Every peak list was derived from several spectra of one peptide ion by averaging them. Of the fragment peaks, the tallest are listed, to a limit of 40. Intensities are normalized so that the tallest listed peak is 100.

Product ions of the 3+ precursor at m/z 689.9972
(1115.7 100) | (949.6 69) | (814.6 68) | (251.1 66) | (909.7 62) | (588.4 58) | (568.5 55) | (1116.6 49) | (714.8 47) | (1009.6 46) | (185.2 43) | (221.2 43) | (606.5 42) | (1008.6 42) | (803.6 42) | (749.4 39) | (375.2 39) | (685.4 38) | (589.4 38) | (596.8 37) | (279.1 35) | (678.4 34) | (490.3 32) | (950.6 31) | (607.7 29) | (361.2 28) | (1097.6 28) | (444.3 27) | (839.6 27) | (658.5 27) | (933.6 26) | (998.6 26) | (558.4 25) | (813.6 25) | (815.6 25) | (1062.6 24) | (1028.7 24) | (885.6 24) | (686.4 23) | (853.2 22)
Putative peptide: SYDPYNNVSTLHASWVSK
Certainty: fairly high
Order not shown by the fragments: S1-Y2, Y5-V8, T10-L11, H12-A13, S14-K18
Fragment assignments:
b2: 251.1
y10^2: 558.4
y15^3: 568.5
y5: 606.5
y14^2: 803.6
y7: 814.6
y7 isotope: 815.6
y16^2: 909.7
y9: 1028.7
y10-18: 1097.6
y10: 1115.7
y10 isotope: 1116.6

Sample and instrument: The biological material was derived from Zea mays. For these spectra the fragmentation method was HCD. Fragment m/z values are accurate only to about 0.5.